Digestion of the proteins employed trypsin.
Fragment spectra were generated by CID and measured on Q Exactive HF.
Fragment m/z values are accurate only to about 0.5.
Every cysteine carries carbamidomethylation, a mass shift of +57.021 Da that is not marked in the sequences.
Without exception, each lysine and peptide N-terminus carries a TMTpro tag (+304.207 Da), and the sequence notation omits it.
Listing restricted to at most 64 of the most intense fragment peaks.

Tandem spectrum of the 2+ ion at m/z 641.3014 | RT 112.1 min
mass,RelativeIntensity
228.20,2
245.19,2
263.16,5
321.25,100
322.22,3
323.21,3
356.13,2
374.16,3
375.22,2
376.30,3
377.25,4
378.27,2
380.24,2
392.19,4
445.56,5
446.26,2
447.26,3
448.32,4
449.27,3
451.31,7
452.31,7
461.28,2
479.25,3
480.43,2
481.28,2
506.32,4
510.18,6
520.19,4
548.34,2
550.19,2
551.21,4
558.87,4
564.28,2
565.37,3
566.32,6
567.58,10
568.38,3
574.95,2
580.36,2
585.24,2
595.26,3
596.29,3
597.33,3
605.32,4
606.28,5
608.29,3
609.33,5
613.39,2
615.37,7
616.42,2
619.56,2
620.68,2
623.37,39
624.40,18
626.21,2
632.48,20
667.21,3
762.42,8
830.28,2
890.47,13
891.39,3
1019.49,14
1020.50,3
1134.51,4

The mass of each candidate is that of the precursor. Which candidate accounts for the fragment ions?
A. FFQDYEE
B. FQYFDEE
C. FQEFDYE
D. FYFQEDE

Option D: FYFQEDE.

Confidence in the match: almost certain
Labelled peaks: 263.16 -> y2, 374.16 -> y3-18, 392.19 -> y3, 452.31 -> b1, 520.19 -> y4, 597.33 -> b2-18, 615.37 -> b2, 616.42 -> b2 M+1, 632.48 -> parent-18^2+, 667.21 -> y5, 762.42 -> b3, 830.28 -> y6, 890.47 -> b4, 891.39 -> b4 M+1, 1019.49 -> b5, 1020.50 -> b5 M+1, 1134.51 -> b6